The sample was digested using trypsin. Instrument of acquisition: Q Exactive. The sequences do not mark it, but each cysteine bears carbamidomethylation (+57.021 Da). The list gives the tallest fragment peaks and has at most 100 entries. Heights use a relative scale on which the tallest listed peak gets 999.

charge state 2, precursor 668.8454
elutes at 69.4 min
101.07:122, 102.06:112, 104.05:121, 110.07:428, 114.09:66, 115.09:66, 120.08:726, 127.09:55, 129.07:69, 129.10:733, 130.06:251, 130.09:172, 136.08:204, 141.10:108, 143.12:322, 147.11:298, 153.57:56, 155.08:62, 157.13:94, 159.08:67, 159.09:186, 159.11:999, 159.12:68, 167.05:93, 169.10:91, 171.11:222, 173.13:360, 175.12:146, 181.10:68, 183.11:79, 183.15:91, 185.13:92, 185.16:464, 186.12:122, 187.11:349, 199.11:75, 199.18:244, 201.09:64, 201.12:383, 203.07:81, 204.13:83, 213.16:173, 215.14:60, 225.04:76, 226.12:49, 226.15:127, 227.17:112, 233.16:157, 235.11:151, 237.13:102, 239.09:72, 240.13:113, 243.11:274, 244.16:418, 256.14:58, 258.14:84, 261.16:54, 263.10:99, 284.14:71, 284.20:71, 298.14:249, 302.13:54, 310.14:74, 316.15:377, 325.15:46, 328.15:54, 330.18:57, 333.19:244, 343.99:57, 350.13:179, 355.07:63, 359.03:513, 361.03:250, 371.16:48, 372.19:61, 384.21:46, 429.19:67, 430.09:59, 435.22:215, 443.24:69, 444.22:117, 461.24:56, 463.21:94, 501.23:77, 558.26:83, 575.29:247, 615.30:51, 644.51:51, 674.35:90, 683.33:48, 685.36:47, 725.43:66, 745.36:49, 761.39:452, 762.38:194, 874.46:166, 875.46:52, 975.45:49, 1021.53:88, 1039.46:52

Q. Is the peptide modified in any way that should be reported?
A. No reportable modification.

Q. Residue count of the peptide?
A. Residues: 11.

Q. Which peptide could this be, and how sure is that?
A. ISDFISVNQWK
Reliability: confident
Alternative assignments: none found

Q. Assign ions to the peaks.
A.
101.07 → imm Q
120.08 → imm F
129.10 → y1-H2O
130.09 → y1-NH3
147.11 → y1
159.09 → imm W
173.13 → a2
183.11 → b2-H2O
201.12 → b2
298.14 → b3-H2O
316.15 → b3
333.19 → y2
350.13 → SDF internal
372.19 → y6-H2O 2+
435.22 → a4
443.24 → y3-H2O
444.22 → y3-NH3
461.24 → y3
463.21 → b4
558.26 → y4-NH3
575.29 → y4
674.35 → y5
761.39 → y6
762.38 → b7
874.46 → y7
1021.53 → y8

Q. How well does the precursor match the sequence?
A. The computed m/z is 668.8484; the error is therefore -4.5 ppm.

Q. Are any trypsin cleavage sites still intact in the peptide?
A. No, none.

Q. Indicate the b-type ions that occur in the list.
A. b2, b3, b4 and b7.